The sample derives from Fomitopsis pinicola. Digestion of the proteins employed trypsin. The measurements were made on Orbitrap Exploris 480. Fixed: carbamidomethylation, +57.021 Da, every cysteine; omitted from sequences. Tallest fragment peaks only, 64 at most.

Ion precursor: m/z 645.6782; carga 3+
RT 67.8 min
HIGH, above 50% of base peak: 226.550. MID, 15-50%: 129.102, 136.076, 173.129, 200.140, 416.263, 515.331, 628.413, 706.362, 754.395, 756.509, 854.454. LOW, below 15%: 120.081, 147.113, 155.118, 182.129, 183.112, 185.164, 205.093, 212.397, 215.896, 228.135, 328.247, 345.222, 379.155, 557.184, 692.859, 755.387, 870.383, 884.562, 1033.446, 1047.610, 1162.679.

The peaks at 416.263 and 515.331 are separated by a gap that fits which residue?
The gap is 99.068, which matches valine (V), residue mass 99.068.

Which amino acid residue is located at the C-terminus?
The residue is arginine (R).

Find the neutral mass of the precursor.
1934.013 Da, calculated as (m/z − 1.00728) × 3.

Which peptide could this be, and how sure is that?
QVSLSEEDYQKLVALGR, probability 99%

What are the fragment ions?
* 754.395 = y13^2
* 200.140 = a2
* 515.331 = y5
* 628.413 = y6
* 756.509 = y7
* 136.076 = immonium Y
* 416.263 = y4
* 854.454 = y15^2
* 884.562 = y8
* 870.383 = b8-H2O
* 1033.446 = b9-H2O
* 1162.679 = y10
* 228.135 = b2
* 345.222 = y3